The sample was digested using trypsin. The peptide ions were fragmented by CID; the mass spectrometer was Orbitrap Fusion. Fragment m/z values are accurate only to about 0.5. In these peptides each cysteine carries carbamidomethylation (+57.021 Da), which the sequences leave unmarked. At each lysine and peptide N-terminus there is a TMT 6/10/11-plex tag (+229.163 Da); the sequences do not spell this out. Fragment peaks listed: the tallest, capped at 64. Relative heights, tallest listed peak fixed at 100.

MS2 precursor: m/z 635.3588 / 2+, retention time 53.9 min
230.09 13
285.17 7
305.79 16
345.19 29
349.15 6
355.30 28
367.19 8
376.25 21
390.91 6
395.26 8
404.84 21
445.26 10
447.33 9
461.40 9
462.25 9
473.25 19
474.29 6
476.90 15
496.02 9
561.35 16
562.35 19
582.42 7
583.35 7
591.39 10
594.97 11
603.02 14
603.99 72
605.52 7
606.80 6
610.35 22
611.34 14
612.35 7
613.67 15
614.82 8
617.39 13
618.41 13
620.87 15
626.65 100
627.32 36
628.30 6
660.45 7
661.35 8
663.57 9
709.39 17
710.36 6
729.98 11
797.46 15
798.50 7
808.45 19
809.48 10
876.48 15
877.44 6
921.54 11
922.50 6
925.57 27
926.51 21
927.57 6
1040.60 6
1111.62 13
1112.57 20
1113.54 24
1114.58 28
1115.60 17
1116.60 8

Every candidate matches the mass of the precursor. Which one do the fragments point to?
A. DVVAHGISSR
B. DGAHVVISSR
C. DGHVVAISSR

The peptide is DGAHVVISSR (B).

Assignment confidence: 99%
Fragment matches: 345.19 [b1], 349.15 [y3], 404.84 [b6(2+)], 445.26 [a3 or y4-NH3], 461.40 [b7(2+)], 462.25 [y4], 473.25 [b3], 474.29 [b3 M+1], 561.35 [y5], 582.42 [a4], 610.35 [b4], 626.65 [prec-H2O(2+)], 627.32 [prec-NH3(2+)], 660.45 [y6], 709.39 [b5], 710.36 [b5 M+1], 797.46 [y7], 798.50 [y7 M+1], 808.45 [b6], 809.48 [b6 M+1], 921.54 [b7], 922.50 [b7 M+1], 925.57 [y9]